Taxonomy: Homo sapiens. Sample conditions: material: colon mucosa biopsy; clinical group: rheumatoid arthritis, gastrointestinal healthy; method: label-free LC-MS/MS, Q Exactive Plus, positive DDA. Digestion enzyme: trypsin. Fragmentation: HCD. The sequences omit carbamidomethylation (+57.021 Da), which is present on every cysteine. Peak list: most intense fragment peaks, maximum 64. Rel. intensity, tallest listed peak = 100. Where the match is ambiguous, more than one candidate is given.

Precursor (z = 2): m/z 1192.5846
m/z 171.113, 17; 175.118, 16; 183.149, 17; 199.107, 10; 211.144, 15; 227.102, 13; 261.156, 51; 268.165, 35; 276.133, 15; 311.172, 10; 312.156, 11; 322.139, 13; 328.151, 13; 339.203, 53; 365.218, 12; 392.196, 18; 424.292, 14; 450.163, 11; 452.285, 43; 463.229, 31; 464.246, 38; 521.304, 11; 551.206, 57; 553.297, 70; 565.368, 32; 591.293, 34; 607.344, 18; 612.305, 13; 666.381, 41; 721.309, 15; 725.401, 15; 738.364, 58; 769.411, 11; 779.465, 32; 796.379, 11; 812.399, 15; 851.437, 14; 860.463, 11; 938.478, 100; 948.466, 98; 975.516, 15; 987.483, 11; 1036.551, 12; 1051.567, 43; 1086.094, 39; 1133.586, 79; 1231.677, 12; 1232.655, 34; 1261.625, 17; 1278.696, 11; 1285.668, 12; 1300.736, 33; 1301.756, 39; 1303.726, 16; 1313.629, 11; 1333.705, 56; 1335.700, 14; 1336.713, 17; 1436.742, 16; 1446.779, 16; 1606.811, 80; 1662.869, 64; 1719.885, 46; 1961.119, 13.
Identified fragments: y2 = 261.156, y3 = 392.196, y4 = 463.229, y5 = 591.293, y6 = 738.364, y7 = 851.437, y8 = 938.478, y9 = 1051.567, y11 = 1278.696, y12 = 1335.700, y13 = 1436.742, y15 = 1662.869, b2 = 171.113, b7 = 721.309, b4-H2O = 311.172, internal-TGY = 322.139, internal-PET = 328.151, internal-GYND = 450.163, y12 13C = 1336.713
Top hit: AVTGYNDPETGNIISLFQAMNK at M+1, fairly confident, 90%
PTMs: none; Explained intensity: 30%; Bond coverage: 13 of 21; Protein's organism: Homo sapiens; Residues whose order the peaks leave open: A1-V2, T3-D7, P8-E9, N12-I13, N21-K22